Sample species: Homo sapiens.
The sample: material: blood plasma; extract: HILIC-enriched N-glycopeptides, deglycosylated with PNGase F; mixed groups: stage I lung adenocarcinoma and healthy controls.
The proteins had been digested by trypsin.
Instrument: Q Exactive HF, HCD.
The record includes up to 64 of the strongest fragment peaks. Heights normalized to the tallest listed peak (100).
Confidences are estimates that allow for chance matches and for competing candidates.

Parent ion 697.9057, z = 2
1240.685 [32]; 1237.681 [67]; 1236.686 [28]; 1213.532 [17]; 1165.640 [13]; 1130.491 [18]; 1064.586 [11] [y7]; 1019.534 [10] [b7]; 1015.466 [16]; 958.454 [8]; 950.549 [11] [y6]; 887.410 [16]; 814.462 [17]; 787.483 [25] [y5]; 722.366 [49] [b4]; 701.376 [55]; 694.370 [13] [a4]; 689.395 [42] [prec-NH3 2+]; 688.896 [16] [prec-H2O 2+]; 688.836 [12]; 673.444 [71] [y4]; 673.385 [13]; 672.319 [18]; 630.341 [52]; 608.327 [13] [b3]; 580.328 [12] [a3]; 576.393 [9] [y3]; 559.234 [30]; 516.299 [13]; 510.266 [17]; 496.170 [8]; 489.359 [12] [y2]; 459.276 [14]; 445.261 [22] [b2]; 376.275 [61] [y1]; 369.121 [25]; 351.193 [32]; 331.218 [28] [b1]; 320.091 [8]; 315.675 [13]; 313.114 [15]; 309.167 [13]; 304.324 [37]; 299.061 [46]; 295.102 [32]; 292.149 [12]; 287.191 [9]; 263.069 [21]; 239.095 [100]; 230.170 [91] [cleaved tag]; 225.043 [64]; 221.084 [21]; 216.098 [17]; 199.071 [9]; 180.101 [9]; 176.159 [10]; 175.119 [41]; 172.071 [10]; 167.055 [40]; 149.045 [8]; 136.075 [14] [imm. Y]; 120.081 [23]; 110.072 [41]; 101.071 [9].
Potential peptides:
1. [TMT6plex]-TNYNPSLK[TMT6plex] (prob. 0.99)
Modified residues: a TMT 6/10/11-plex tag on the N-terminus and a TMT 6/10/11-plex tag on K8
Mass error: -0.2 ppm
Explained intensity: 31%
Peptide ends: one end was not made by the enzyme
Stretches of unproven order: none